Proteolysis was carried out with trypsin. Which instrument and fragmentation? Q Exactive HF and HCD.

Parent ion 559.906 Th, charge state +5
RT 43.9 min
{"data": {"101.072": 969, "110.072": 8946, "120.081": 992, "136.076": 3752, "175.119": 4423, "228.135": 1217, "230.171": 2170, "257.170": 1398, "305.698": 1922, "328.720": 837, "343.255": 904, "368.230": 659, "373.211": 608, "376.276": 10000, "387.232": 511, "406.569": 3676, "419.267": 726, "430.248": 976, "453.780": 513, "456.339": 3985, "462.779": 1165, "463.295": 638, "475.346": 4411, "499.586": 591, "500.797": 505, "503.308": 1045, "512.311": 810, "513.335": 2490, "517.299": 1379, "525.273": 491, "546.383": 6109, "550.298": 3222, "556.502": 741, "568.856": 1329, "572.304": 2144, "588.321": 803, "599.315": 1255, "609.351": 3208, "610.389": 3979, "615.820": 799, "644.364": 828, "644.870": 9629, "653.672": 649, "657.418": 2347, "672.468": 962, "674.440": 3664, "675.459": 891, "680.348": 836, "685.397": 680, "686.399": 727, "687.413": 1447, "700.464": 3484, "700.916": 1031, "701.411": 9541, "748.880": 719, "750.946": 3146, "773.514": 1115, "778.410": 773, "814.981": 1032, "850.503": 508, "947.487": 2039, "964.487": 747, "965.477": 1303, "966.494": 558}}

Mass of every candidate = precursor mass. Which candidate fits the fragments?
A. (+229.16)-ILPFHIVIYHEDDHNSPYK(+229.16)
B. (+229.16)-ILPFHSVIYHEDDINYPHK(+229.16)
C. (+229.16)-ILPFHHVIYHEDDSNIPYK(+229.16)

Choice B ((+229.16)-ILPFHSVIYHEDDINYPHK(+229.16)). Looking at matched b and y ions, we get 6 for A, 20 for B and 6 for C.

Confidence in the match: 0.99
Fragment assignments: y1 376.28; imm(H) 110.07; b2 456.34; y3 610.39; imm(Y) 136.08; b4 700.46; y2 513.34; intact tag 230.17; y3(2+) 305.70; y2(2+) 257.17; b8(2+) 568.86; b13(3+) 599.32; int(IN) 228.14; b6(2+) 462.78; b7-18(2+) 503.31; imm(F) 120.08; a4 672.47; b1 343.26; y9(2+) 680.35; b7(2+) 512.31; y8(2+) 615.82; parent-17(5+) 556.50; b5(2+) 419.27; y10(2+) 748.88; y14(3+) 653.67; y10(3+) 499.59; b6-18(2+) 453.78; y4(2+) 387.23; y6(2+) 500.80